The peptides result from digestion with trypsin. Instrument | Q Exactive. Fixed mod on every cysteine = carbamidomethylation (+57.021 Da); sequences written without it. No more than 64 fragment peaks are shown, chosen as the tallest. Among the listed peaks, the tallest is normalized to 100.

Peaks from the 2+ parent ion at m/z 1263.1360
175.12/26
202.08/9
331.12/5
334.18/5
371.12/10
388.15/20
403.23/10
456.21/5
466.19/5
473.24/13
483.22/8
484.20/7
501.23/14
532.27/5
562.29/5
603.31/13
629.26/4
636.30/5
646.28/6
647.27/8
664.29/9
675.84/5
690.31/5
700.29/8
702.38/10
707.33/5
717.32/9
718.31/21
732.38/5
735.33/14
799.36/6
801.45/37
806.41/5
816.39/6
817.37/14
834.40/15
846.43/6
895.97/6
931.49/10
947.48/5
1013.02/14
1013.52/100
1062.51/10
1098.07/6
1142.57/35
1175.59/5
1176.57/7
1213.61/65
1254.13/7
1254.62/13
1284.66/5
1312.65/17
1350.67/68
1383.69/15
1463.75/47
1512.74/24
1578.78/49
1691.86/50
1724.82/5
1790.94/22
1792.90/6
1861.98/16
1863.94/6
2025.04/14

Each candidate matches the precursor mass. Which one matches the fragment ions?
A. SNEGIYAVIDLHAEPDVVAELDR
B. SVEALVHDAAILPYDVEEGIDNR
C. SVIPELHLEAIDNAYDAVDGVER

A
b and y ion matches: 37 for A, 1 for B and 2 for C.

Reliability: firm
Marked peaks: 175.12 [y1], 403.23 [y3], 532.27 [y4], 603.31 [y5], 702.38 [y6], 801.45 [y7], 1013.52 [y9], 1142.57 [y10], 1213.61 [y11], 1350.67 [y12], 675.84 [y12++], 1463.75 [y13], 732.38 [y13++], 1578.78 [y14], 1691.86 [y15], 846.43 [y15++], 1790.94 [y16], 895.97 [y16++], 1861.98 [y17], 931.49 [y17++], 2025.04 [y18], 1013.02 [y18++], 1098.07 [y20++], 202.08 [b2], 331.12 [b3], 388.15 [b4], 501.23 [b5], 664.29 [b6], 735.33 [b7], 834.40 [b8], 947.48 [b9], 1062.51 [b10], 1175.59 [b11], 1312.65 [b12], 1383.69 [b13], 1512.74 [b14], 1724.82 [b16], 371.12 [b4-NH3], 483.22 [b5-H2O], 484.20 [b5-NH3], 646.28 [b6-H2O], 647.27 [b6-NH3], 717.32 [b7-H2O], 718.31 [b7-NH3], 816.39 [b8-H2O], 817.37 [b8-NH3], 473.24 [a5], 636.30 [a6], 707.33 [a7], 806.41 [a8], 1284.66 [a12], 1254.13 [prec-H2O++], 1254.62 [prec-NH3++], 334.18 [int GIY]